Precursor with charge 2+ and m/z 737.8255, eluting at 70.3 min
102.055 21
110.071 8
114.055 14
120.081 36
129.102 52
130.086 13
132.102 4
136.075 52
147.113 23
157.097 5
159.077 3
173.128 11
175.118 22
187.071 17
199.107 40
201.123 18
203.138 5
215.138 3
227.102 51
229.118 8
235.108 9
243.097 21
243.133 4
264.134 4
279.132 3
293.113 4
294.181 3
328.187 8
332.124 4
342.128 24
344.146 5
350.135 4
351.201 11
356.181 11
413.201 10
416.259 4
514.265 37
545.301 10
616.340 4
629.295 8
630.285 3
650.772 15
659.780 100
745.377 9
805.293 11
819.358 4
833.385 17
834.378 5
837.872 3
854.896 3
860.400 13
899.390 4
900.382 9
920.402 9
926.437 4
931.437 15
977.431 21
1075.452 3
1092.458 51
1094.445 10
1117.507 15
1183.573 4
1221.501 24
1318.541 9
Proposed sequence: GVPEDGSGFDYGFK [near certain, 99%]
Formula: C67H91N15O23
Mass error: -3.2 ppm
Backbone bonds with an ion: 11 of 13
Species: Homo sapiens
Stretches of unproven order: G1-V2, G8-F9
Fragment matches: 102.055 -> Imm-E; 120.081 -> Imm-F; 129.102 -> a2; 130.086 -> y1-17; 136.075 -> Imm-Y; 147.113 -> y1; 157.097 -> b2; 199.107 -> int. PE-28; 227.102 -> int. PE; 294.181 -> y2; 342.128 -> int. PED; 351.201 -> y3; 514.265 -> y4; 629.295 -> y5; 650.772 -> y12-18^2; 659.780 -> y12^2; 833.385 -> y7; 920.402 -> y8; 977.431 -> y9; 1092.458 -> y10; 1221.501 -> y11; 1318.541 -> y12

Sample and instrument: This one is from Homo sapiens. Dissociation method: HCD.